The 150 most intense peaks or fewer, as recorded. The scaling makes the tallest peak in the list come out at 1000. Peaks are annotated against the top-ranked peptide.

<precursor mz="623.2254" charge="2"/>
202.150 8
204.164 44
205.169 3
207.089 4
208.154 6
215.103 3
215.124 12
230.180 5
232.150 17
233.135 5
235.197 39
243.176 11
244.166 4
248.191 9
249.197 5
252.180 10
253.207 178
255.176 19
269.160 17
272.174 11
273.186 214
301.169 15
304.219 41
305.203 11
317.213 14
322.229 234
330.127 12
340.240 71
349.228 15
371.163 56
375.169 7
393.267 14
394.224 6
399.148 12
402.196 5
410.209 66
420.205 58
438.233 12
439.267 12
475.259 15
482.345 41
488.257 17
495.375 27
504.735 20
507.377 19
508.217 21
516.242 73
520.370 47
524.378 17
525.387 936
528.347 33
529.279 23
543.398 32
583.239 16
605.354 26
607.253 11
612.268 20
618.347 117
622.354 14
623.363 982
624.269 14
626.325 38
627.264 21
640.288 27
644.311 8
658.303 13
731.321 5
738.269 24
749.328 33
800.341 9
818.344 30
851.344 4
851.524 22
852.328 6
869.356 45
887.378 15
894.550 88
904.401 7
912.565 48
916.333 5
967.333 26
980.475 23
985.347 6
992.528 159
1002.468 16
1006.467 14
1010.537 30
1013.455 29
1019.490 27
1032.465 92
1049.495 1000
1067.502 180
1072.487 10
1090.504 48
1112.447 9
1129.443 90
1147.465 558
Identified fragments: 410.209 (y3), 749.328 (y6), 818.344 (y7-H3PO4), 967.333 (b8-H3PO4), 738.269 (b6-H3PO4), 980.475 (y8-H3PO4), 508.217 (y4-NH3), 612.268 (y5), 232.150 (b2-H3PO4), 330.127 (b2), 399.148 (b3-H3PO4), 375.169 (y6²⁺), 731.321 (y6-H2O), 916.333 (y7)
Peptide matches:
1) S[Phospho]R[Label:13C(6)]S[Phospho]HSDNDR[Label:13C(6)]	0.90
Mods: phosphorylation on S1, a heavy SILAC label on R2, phosphorylation on S3 and a heavy SILAC label on R9; Chemical formula: C27[13C]12H66N18O24P2; Precursor mass error: -1.0 ppm; Bond coverage: 4 of 8; Protein's organism: Homo sapiens

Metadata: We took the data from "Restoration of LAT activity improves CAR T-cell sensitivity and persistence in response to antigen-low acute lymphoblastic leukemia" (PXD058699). Sample: Homo sapiens. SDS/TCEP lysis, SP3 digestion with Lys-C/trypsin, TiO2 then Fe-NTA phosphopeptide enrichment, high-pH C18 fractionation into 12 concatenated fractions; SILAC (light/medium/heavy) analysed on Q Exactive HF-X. Enzymatic digestion was performed using trypsin. Data were collected on Q Exactive HF-X. Note that fragments of known charge are reported as if singly charged.